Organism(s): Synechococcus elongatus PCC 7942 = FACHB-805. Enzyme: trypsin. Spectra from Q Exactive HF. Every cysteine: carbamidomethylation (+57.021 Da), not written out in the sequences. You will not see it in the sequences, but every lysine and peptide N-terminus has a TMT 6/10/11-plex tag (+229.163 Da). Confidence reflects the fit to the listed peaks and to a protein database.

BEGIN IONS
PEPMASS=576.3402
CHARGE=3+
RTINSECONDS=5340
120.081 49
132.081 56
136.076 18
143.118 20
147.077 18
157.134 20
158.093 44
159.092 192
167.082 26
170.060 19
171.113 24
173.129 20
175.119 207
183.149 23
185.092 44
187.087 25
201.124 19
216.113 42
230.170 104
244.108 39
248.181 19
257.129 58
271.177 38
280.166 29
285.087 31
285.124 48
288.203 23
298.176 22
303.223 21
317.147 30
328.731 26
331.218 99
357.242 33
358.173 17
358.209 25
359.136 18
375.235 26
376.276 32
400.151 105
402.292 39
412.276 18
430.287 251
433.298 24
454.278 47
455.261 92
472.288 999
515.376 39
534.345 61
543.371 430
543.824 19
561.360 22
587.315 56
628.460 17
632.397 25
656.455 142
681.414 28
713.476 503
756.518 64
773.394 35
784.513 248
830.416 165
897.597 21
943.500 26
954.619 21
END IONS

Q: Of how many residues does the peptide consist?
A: It has 14 residues.

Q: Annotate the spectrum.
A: 175.119 = y1 | 288.203 = y2 | 375.235 = y3 | 472.288 = y4 | 587.315 = y5 | 773.394 = y6 | 830.416 = y7 | 943.500 = y8 | 331.218 = b1 | 430.287 = b2 | 543.371 = b3 | 656.455 = b4 | 713.476 = b5 | 784.513 = b6 | 897.597 = b7 | 954.619 = b8 | 158.093 = y1-NH3 | 271.177 = y2-NH3 | 358.209 = y3-NH3 | 454.278 = y4-H2O | 455.261 = y4-NH3 | 412.276 = b2-H2O | 303.223 = a1 | 402.292 = a2 | 515.376 = a3 | 628.460 = a4 | 756.518 = a6 | 143.118 = internal-LG-CO | 167.082 = internal-PS-H2O | 171.113 = internal-LG | 173.129 = internal-SL-CO | 185.092 = internal-PS | 201.124 = internal-SL | 216.113 = internal-GW-CO | 244.108 = internal-GW | 280.166 = internal-PSL-H2O | 298.176 = internal-PSL | 359.136 = internal-GWD | 159.092 = imm(W) | 230.170 = intact tag

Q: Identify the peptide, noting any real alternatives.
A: TVLLGALGWDPSLR (prob. 99%)

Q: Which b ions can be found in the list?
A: b1, b2, b3, b4, b5, b6, b7 and b8.

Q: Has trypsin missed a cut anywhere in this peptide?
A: No site was missed.